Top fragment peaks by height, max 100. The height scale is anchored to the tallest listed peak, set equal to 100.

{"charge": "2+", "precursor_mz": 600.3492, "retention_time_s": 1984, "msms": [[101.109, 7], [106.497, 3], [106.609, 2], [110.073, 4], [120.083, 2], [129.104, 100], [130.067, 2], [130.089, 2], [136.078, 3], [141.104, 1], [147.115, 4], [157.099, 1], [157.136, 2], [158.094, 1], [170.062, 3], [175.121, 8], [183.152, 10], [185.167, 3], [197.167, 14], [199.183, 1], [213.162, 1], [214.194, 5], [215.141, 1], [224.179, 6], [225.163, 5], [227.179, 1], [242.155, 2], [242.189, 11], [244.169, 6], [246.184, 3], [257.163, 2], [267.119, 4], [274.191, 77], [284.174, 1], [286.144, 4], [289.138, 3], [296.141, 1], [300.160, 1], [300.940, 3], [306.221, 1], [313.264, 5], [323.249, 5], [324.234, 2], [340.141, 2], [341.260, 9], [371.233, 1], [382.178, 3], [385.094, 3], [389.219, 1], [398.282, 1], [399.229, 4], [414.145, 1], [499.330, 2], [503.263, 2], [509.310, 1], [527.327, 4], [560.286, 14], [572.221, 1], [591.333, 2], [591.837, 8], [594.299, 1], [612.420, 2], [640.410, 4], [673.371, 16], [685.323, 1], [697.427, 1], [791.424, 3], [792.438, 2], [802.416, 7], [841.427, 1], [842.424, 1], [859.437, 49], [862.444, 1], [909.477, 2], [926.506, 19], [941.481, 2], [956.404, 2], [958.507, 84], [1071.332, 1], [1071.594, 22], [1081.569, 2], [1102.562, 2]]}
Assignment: KIVGEIGNDVR, 0.99
PTMs: none | Elemental formula: C51H90N16O17 | Theoretical neutral mass: 1198.6670 Da | Mass error: +14.0 ppm | From protein: Phenylalanine--tRNA ligase alpha subunit (pheS, A0A9Q3SXG7)
Matched peaks: 175.121 (y1) | 274.191 (y2) | 389.219 (y3) | 503.263 (y4) | 560.286 (y5) | 673.371 (y6) | 802.416 (y7) | 859.437 (y8) | 958.507 (y9) | 1071.594 (y10) | 242.189 (b2) | 341.260 (b3) | 398.282 (b4) | 527.327 (b5) | 640.410 (b6) | 697.427 (b7) | 926.506 (b9) | 158.094 (y1-17) | 257.163 (y2-17) | 841.427 (y8-18) | 941.481 (y9-17) | 224.179 (b2-18) | 225.163 (b2-17) | 323.249 (b3-18) | 324.234 (b3-17) | 509.310 (b5-18) | 909.477 (b9-17) | 101.109 (a1) | 214.194 (a2) | 313.264 (a3) | 499.330 (a5) | 612.420 (a6) | 591.837 (precursor-17(2+)) | 129.104 (internal-VG-28) | 157.099 (internal-VG) | 185.167 (internal-IV-28) | 213.162 (internal-IV) | 286.144 (internal-VGE) | 300.160 (internal-GEI) | 399.229 (internal-IVGE) | 842.424 (y8-18+i)

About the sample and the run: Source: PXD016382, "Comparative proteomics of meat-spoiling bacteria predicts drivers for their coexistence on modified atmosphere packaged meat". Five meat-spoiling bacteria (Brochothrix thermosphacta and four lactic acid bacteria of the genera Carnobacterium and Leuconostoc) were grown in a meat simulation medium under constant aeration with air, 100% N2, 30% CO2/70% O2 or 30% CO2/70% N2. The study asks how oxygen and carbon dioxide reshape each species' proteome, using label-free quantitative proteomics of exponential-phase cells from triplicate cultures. Proteolysis was carried out with trypsin. Measured on Q Exactive HF-X (HCD).